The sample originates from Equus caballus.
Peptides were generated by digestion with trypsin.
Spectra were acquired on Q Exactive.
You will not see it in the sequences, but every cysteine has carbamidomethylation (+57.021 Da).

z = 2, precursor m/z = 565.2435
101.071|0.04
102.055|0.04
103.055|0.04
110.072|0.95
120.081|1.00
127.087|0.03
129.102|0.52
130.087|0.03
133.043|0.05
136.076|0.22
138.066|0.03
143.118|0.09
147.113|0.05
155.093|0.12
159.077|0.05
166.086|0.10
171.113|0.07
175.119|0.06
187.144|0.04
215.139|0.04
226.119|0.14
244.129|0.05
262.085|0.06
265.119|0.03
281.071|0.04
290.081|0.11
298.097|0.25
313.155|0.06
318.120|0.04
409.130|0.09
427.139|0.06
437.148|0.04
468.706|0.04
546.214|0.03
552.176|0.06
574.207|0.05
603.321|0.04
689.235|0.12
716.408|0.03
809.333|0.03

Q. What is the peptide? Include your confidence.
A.
#1 HCEFDKFF [very high, 99%]

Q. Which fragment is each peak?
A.
120.081  immonium F
110.072  immonium H
298.097  b2+
689.235  b5+
290.081  internal CE
166.086  y1+
409.130  b3-H2O+
262.085  internal CE-CO
427.139  b3+
313.155  y2+
552.176  internal CEFD
244.129  internal DK
133.043  immonium C(cam)
574.207  b4+
437.148  internal CEF
102.055  immonium E
546.214  a4+

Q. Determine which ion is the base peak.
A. The peak at m/z 120.081 belongs to immonium F, i.e. the immonium ion of phenylalanine.

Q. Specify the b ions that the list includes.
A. b2, b3, b4 and b5.

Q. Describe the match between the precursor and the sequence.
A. Calculated m/z: 565.2422; error: +2.3 ppm.

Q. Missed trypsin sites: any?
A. 1 in total, after K6.